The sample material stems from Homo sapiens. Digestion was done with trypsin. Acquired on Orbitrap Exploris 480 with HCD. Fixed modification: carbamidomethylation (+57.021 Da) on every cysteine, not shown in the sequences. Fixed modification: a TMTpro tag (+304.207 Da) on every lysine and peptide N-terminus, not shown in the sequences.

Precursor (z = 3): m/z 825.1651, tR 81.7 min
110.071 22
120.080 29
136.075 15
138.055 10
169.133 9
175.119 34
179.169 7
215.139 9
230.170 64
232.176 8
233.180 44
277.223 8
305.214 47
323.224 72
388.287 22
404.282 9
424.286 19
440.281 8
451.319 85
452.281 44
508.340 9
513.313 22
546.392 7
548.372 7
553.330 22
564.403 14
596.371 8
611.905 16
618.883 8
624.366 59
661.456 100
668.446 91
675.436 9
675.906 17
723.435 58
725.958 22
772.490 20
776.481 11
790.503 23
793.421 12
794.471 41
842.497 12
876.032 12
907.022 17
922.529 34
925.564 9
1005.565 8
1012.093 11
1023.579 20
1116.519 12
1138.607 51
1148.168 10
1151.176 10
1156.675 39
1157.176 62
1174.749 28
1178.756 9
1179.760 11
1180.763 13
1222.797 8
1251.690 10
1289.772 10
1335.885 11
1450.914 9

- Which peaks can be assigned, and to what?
  661.456 [y3]; 668.446 [y6++]; 451.319 [y1]; 624.366 [b3]; 723.435 [b4]; 1138.607 [b8]; 305.214 [cleaved tag]; 452.281 [b1]; 794.471 [b5]; 922.529 [b6]; 120.080 [imm(F)]; 790.503 [y4]; 553.330 [b2]; 725.958 [y7++]; 772.490 [y4-H2O]; 1023.579 [b7]; 424.286 [a1]; 907.022 [b11++]; 611.905 [y5++]; 564.403 [y2]; 842.497 [b10++]; 876.032 [y10++]; 1012.093 [b13++]; 776.481 [y8++]; 1335.885 [y6]; 1251.690 [b9]; 675.436 [internal-LKE]; 1450.914 [y7]; 925.564 [y11++]; 1005.565 [b7-H2O]; 596.371 [a3]; 1222.797 [y5]; 546.392 [y2-H2O]

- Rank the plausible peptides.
  FTAVAQTDLKEPLK, 99%

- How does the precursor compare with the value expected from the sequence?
  m/z calculated: 825.1664. Resulting error: -1.6 ppm.